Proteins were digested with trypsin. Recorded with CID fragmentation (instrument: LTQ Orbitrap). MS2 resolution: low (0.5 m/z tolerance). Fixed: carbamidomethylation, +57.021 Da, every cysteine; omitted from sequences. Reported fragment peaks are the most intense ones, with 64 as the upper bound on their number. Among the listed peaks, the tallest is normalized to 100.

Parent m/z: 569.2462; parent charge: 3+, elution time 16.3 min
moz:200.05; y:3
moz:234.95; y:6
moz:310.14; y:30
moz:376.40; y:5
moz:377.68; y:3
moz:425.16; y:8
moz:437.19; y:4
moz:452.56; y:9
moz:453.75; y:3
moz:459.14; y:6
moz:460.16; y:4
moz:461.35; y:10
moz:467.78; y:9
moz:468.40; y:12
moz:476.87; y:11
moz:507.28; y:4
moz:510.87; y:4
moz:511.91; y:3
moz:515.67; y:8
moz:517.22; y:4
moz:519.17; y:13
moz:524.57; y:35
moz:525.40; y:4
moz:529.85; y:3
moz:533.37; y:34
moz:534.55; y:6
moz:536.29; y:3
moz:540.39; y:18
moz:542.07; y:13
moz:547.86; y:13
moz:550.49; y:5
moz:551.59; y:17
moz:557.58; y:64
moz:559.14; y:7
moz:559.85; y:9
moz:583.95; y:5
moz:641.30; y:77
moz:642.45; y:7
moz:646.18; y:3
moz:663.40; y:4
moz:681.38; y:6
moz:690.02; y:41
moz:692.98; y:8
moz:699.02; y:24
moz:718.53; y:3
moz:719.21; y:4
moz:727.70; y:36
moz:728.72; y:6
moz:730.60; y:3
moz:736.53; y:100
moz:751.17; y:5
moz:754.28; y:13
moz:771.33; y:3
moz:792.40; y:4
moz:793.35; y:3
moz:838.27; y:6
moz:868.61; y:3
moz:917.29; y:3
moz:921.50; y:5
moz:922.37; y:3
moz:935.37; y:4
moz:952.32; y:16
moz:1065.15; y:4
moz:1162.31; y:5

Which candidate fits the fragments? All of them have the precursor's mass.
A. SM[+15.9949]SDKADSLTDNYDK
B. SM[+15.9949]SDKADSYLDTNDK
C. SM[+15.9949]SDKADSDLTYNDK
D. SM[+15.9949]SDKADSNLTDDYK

D; SM[+15.9949]SDKADSNLTDDYK. Series b and y, matched ions: 12 for A, 10 for B, 12 for C and 20 for D.

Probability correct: 0.99
Labelled peaks:
b2	234.95
y2	310.14
y6++	377.68
y3	425.16
b4	437.19
b9-H2O++	467.78
b9++	476.87
b10++	533.37
y14+++ or y4	540.39
b11++	583.95
y5 or b12++	641.30
b13-H2O++	690.02
y12++	692.98
b13++	699.02
y13++	736.53
b7	751.17
y6	754.28
b8	838.27
b9	952.32